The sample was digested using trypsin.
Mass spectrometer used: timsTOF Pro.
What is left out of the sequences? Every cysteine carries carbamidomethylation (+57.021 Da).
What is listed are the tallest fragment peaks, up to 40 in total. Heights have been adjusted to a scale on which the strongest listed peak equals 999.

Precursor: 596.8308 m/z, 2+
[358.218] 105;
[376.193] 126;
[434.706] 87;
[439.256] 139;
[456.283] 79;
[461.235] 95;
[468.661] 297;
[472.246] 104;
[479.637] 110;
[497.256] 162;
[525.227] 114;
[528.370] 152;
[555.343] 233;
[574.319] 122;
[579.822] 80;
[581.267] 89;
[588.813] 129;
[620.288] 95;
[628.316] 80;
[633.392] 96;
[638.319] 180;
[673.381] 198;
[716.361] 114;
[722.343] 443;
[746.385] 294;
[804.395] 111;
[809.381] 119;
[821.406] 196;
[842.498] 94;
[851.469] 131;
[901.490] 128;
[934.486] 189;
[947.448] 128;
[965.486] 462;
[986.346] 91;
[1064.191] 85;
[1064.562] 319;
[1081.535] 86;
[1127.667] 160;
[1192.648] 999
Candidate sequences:
1) KVDLVISSM(ox)GK (99%)
PTMs: oxidation on M9 | Formula: C51H93N13O17S | Calculated monoisotopic mass: 1191.6533 Da | Precursor mass error: -5.2 ppm | Cleavages seen: 6 of 10 | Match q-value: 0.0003
Peak annotations:
ion	m/z
y(9)	965.486
y(10)	1064.562
b(5)	555.343
y(7)-CH4SO	673.381
y(6)	638.319
b(4)-NH3	439.256
y(9)-CH4SO	901.490
y(6)-CH4SO	574.319
y(5)	525.227
y(5)-CH4SO	461.235
b(8)	842.498
b(4)	456.283